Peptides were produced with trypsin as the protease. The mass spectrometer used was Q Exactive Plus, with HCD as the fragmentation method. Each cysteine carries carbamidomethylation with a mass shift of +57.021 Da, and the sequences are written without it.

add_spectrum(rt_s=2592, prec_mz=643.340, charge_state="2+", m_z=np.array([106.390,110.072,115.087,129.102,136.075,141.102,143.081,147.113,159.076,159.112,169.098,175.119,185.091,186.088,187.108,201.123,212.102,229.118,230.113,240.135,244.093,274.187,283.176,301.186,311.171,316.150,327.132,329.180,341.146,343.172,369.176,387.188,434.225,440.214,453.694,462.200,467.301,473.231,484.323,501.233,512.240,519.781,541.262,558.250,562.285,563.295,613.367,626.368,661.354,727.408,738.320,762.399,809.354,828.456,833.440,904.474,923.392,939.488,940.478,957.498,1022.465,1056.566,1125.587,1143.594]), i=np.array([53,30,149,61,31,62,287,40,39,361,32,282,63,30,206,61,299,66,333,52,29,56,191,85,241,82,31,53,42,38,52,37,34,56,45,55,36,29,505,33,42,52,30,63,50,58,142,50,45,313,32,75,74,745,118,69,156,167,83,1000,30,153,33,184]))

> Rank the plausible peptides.
AASVETNEPLVR
How sure: almost certain, 99%

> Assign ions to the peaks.
115.087 [a(2)], 143.081 [b(2)], 159.076 [internal AS], 159.112 [internal SV-CO], 169.098 [internal SV-H2O], 175.119 [y(1)], 187.108 [internal SV], 201.123 [internal VE-CO], 212.102 [b(3)-H2O], 229.118 [internal VE], 230.113 [b(3)], 244.093 [internal NE], 274.187 [y(2)], 301.186 [a(4)], 311.171 [b(4)-H2O], 316.150 [internal SVE], 329.180 [b(4)], 341.146 [internal NEP], 387.188 [internal ASVE], 440.214 [b(5)-H2O], 467.301 [y(4)-NH3], 484.323 [y(4)], 519.781 [y(9)-H2O++], 541.262 [b(6)-H2O], 563.295 [y(10)-H2O++], 613.367 [y(5)], 727.408 [y(6)], 828.456 [y(7)], 939.488 [y(8)-H2O], 940.478 [y(8)-NH3], 957.498 [y(8)], 1056.566 [y(9)], 1125.587 [y(10)-H2O], 1143.594 [y(10)]

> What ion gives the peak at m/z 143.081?
mz=143.081; ion=b(2); description=the first 2 residues (AA), charge 1+

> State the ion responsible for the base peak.
m/z 957.498 is assigned as y(8), that is, the last 8 residues (ETNEPLVR), charge 1+.

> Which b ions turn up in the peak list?
b2, b3 and b4.

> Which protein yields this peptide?
1,4-alpha-glucan branching enzyme (AXG93_3873s1260, A0A176VHX8), residues 81 to 92 (not unique: other genes encoding it, 1).